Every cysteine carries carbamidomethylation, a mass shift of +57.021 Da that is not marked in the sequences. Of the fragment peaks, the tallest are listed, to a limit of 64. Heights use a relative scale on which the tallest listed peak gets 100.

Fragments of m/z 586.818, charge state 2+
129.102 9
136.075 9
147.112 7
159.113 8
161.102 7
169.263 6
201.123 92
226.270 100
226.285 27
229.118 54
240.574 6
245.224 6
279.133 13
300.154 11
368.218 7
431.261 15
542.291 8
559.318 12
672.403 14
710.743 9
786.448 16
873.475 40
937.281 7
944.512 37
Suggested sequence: DLASNIQGNLK (very high, 99%)
Share of listed intensity explained: 61%
Cleavages seen: 7 of 10
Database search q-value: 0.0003
Protein: Dihydrolipoyl dehydrogenase (CHLRE_01g016514v5, A0A2K3E5S1)
Observed mass: 1171.621 Da
Peak assignments: 129.102 = y1-H2O | 147.112 = y1 | 201.123 = a2 | 229.118 = b2 | 300.154 = b3 | 431.261 = y4 | 542.291 = y5-NH3 | 559.318 = y5 | 672.403 = y6 | 786.448 = y7 | 873.475 = y8 | 944.512 = y9

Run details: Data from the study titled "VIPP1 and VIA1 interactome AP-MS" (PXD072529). The study covers Synechocystis sp. PCC 6803 and Chlamydomonas reinhardtii. Conditions of this sample: extract: co-immunoprecipitation eluate, in-gel trypsin digest. Peptides were produced with trypsin as the protease. Peptide fragmentation: HCD.